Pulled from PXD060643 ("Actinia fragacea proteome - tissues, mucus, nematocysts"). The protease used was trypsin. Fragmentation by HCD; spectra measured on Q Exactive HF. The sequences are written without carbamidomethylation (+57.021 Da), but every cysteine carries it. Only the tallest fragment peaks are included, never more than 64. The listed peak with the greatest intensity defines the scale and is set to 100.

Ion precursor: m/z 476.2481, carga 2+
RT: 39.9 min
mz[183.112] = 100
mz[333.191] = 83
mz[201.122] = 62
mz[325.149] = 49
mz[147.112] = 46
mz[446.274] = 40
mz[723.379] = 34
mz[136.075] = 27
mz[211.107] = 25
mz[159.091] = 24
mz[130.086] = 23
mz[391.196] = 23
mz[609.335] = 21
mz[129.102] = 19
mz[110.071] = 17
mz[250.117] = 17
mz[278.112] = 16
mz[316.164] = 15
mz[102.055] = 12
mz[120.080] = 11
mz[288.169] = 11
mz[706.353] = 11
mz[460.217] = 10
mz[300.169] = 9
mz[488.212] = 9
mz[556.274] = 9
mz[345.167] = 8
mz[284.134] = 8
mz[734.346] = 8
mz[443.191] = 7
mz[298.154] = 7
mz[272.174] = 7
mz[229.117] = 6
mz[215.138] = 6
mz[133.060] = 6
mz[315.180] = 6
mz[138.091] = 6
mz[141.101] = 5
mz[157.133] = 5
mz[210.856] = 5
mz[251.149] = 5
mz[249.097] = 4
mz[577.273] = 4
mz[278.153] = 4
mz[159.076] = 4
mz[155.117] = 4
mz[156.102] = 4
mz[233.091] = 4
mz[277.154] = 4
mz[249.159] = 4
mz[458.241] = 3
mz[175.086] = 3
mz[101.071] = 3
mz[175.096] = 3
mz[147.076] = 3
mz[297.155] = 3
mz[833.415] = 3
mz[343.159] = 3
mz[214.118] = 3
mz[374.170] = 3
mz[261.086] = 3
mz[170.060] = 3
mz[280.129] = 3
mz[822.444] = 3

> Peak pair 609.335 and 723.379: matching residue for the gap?
The match is asparagine (N): gap 114.044, residue mass 114.043.

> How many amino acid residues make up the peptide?
Residues: 7.

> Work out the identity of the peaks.
y1 147.112
y2 333.191
y3 446.274
y4 609.335
y5 723.379
y6 822.444
b2 229.117
b3 343.159
y1-H2O 129.102
y1-NH3 130.086
y2-H2O 315.180
y2-NH3 316.164
y5-NH3 706.353
b2-H2O 211.107
b3-H2O 325.149
b4-H2O 488.212
a1 102.055
a2 201.122
internal VN 214.118
internal YL-CO 249.159
internal NY-CO 250.117
internal LW-CO 272.174
internal YL 277.154
internal NY 278.112
internal LW 300.169
internal NYL 391.196
internal NYLW 577.273
imm Y 136.075
imm W 159.091

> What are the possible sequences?
#1 EVNYLWK - firm, 99%